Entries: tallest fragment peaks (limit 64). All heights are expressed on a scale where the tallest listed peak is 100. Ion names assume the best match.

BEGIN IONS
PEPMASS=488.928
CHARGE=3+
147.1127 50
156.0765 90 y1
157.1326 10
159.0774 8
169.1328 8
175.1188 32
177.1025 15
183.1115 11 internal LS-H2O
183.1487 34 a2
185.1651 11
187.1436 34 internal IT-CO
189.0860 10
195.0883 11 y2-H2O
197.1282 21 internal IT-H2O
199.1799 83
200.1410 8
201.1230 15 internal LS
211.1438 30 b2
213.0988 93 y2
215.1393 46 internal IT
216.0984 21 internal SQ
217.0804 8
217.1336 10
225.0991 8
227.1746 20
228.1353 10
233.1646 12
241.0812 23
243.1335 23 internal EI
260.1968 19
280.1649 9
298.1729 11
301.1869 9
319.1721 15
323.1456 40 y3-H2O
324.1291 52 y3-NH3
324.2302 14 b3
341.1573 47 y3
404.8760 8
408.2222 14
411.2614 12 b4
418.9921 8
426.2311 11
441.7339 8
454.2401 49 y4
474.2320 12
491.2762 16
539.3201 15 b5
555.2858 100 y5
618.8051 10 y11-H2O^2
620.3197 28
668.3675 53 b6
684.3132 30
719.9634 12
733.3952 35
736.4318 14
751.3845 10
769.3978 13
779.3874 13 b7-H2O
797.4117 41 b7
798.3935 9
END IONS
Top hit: IPLSQEEITLQGH
Estimated confidence: 99%
Modified residues: none; Theoretical neutral mass: 1463.7620 Da; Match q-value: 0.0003

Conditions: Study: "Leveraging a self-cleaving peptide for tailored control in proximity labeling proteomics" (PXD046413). Sample organism: Homo sapiens. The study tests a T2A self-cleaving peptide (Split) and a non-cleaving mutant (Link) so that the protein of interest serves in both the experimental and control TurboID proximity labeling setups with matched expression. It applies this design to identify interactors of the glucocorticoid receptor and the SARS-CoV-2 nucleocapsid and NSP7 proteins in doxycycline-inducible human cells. The sample: material: cells; extract: streptavidin pull-down of biotinylated proteins. The proteins underwent trypsin digestion. Measured on Q Exactive HF. Fragment m/z values are singly charged equivalents where a charge could be assigned, and as recorded otherwise.